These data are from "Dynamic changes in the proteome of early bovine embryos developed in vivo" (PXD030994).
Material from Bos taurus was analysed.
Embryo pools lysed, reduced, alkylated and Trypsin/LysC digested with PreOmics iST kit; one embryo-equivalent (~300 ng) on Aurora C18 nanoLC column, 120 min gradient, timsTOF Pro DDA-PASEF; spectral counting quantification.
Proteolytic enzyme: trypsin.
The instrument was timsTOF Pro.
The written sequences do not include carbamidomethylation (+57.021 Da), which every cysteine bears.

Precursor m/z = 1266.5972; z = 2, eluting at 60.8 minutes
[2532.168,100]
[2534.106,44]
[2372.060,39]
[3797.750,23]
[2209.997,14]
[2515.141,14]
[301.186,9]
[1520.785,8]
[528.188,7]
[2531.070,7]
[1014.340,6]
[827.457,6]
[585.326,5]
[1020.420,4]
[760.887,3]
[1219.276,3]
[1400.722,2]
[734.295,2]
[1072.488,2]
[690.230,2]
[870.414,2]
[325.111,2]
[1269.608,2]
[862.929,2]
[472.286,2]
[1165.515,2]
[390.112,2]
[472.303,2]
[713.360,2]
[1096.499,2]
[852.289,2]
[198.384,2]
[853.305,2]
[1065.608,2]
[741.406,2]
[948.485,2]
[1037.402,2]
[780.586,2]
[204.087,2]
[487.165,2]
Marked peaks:
* 301.186 = y3
* 585.326 = y6
* 734.295 = b6
* 827.457 = y8
* 1020.420 = b9
* 2532.168 = parent
Best match: EEM(ox)SQLTGQNSGDVNVEINVAPGK
Confidence: 0.60
Close rivals: other (0.40)